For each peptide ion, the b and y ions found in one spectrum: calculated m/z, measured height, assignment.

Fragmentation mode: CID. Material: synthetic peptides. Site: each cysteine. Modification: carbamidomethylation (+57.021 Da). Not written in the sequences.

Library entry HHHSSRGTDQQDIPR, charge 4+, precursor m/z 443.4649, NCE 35
  (136.5895 1%) y2++
  (138.0662 1%) b2++
  (167.0769 1%) b4+++
  (175.1190 4%) y1+
  (193.1315 1%) y3++
  (196.0875 1%) b5+++
  (206.5956 4%) b3++
  (248.1212 1%) b6+++
  (250.1117 5%) b4++
  (250.6450 5%) y4++
  (267.1284 1%) b7+++
  (272.1717 53%) y2+
  (275.1251 10%) b2+
  (293.6277 1%) b5++
  (314.6743 12%) y5++
  (339.1533 42%) b9+++
  (371.6782 3%) b6++
  (378.7036 2%) y6++
  (381.8395 66%) b10+++
  (385.2558 37%) y3+
  (395.8705 2%) y10+++
  (400.1890 3%) b7++
  (412.1840 4%) b3+
  (424.5257 100%) b11+++
  (424.8812 100%) y11+++
  (453.8919 1%) y12+++
  (462.8680 74%) b12+++
  (486.7409 1%) y8++
  (499.2160 11%) b4+
  (499.5782 11%) y13+++
  (500.2827 93%) y4+
  (500.5627 93%) b13+++
  (508.2263 21%) b9++
  (515.2516 7%) y9++
  (545.2645 5%) y14+++
  (572.2556 61%) b10++
  (586.2480 1%) b5+
  (593.3022 1%) y10++
  (628.3413 20%) y5+
  (636.2849 8%) b11++
  (636.8182 8%) y11++
  (680.3342 4%) y12++
  (693.7983 29%) b12++
  (742.3492 1%) b6+
  (750.3403 2%) b13++
  (756.3999 4%) y6+
  (798.8668 1%) b14++
  (871.4268 1%) y7+
  (1015.4453 1%) b9+

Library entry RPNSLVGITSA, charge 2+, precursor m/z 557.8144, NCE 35
  (177.0870 9%) y2+
  (254.1611 6%) b2+
  (278.1347 37%) y3+
  (334.1979 1%) b6++
  (362.7086 1%) b7++
  (368.2041 1%) b3+
  (391.2187 1%) y4+
  (419.2507 15%) b8++
  (448.2402 21%) y5+
  (455.2361 2%) b4+
  (469.7745 45%) b9++
  (513.2905 19%) b10++
  (547.3086 6%) y6+
  (568.3202 8%) b5+
  (660.3926 1%) y7+
  (667.3886 35%) b6+
  (724.4100 7%) b7+
  (747.4247 1%) y8+
  (837.4941 100%) b8+
  (861.4677 3%) y9+
  (938.5418 30%) b9+
  (958.5204 1%) y10+
  (1025.5739 1%) b10+

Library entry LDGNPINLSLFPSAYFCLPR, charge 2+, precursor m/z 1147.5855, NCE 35
  (385.2558 1%) y3+
  (400.1827 1%) b4+
  (497.2354 1%) b5+
  (545.2864 2%) y4+
  (610.3195 2%) b6+
  (629.3079 1%) y10++
  (692.3549 7%) y5+
  (724.3624 2%) b7+
  (729.3659 1%) y12++
  (837.4465 7%) b8+
  (855.4182 9%) y6+
  (899.4714 1%) y15++
  (924.4785 3%) b9+
  (926.4553 3%) y7+
  (947.9979 9%) y16++
  (1005.0193 1%) y17++
  (1013.4873 6%) y8+
  (1033.5300 2%) y18++
  (1037.5626 10%) b10+
  (1110.5400 100%) y9+
  (1184.6310 20%) b11+
  (1257.6085 45%) y10+
  (1281.6837 1%) b12+
  (1368.7158 1%) b13+
  (1370.6925 12%) y11+
  (1439.7529 3%) b14+
  (1457.7246 33%) y12+
  (1570.8086 8%) y13+
  (1602.8163 2%) b15+
  (1684.8516 7%) y14+
  (1749.8846 1%) b16+
  (1797.9357 1%) y15+
  (1894.9884 3%) y16+
  (1909.9153 1%) b17+

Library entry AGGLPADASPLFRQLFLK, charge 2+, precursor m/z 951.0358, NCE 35
  (299.1714 1%) b4+
  (396.2242 1%) b5+
  (407.2653 5%) y3+
  (467.2613 2%) b6+
  (520.3494 2%) y4+
  (581.3608 2%) y9++
  (582.2882 7%) b7+
  (624.8768 1%) y10++
  (627.3355 1%) b13++
  (648.4079 2%) y5+
  (653.3253 2%) b8+
  (660.3953 14%) y11++
  (691.3647 2%) b14++
  (717.9088 3%) y12++
  (740.3574 3%) b9+
  (747.9068 3%) b15++
  (753.4274 1%) y13++
  (801.9537 100%) y14++
  (804.5090 10%) y6+
  (821.4410 8%) b16++
  (837.4101 1%) b10+
  (858.4958 5%) y15++
  (877.9830 6%) b17++
  (887.0065 12%) y16++
  (915.5173 5%) y17++
  (951.5775 1%) y7+
  (1064.6615 2%) y8+
  (1097.5626 2%) b12+
  (1161.7142 41%) y9+
  (1248.7463 22%) y10+
  (1253.6637 5%) b13+
  (1319.7834 56%) y11+
  (1381.7223 5%) b14+
  (1434.8103 8%) y12+
  (1494.8064 15%) b15+
  (1505.8475 4%) y13+
  (1602.9003 30%) y14+
  (1641.8748 14%) b16+
  (1754.9589 5%) b17+
  (1773.0057 1%) y16+
  (1830.0272 1%) y17+

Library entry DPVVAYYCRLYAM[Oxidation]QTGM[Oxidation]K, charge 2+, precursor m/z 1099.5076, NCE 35
  (312.1554 1%) b3+
  (351.1697 1%) y3+
  (411.2238 1%) b4+
  (452.2173 2%) y4+
  (482.2609 2%) b5+
  (580.2759 2%) y5+
  (645.3243 3%) b6+
  (727.3113 4%) y6+
  (736.3556 1%) b12++
  (777.3491 1%) y12++
  (798.3484 7%) y7+
  (808.3876 2%) b7+
  (809.8733 1%) b13++
  (858.8807 2%) y13++
  (873.9025 1%) b14++
  (894.3993 3%) y14++
  (924.4264 2%) b15++
  (943.9335 4%) y15++
  (952.9371 1%) b16++
  (961.4117 6%) y8+
  (968.4182 1%) b8+
  (993.4677 2%) y16++
  (1041.9941 100%) y17++
  (1074.4958 2%) y9+
  (1124.5193 2%) b9+
  (1230.5969 1%) y10+
  (1237.6034 6%) b10+
  (1390.6276 1%) y11+
  (1400.6667 15%) b11+
  (1471.7039 9%) b12+
  (1553.6909 2%) y12+
  (1618.7393 4%) b13+
  (1716.7543 2%) y13+
  (1746.7979 2%) b14+
  (1787.7914 2%) y14+
  (1847.8455 3%) b15+
  (1886.8597 1%) y15+
  (1904.8669 1%) b16+

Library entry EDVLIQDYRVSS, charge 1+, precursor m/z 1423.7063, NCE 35
  (448.2514 1%) y4+
  (457.2293 1%) b4+
  (570.3134 1%) b5+
  (611.3148 50%) y5+
  (698.3719 1%) b6+
  (726.3417 2%) y6+
  (813.3989 1%) b7+
  (854.4003 1%) y7+
  (967.4843 2%) y8+
  (976.4622 1%) b8+
  (1080.5684 3%) y9+
  (1132.5634 7%) b9+
  (1179.6368 100%) y10+
  (1231.6317 2%) b10+
  (1294.6637 11%) y11+
  (1318.6637 7%) b11+

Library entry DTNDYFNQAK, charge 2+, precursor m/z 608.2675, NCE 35
  (217.0819 17%) b2+
  (218.1499 17%) y2+
  (304.1635 1%) y5++
  (331.1248 7%) b3+
  (346.2085 20%) y3+
  (385.6952 1%) y6++
  (443.2087 8%) y7++
  (446.1518 50%) b4+
  (460.2514 88%) y4+
  (500.2302 54%) y8++
  (550.7540 13%) y9++
  (607.3198 1%) y5+
  (756.2835 35%) b6+
  (770.3832 100%) y6+
  (870.3264 9%) b7+
  (885.4101 59%) y7+
  (998.3850 18%) b8+
  (999.4531 66%) y8+
  (1069.4221 19%) b9+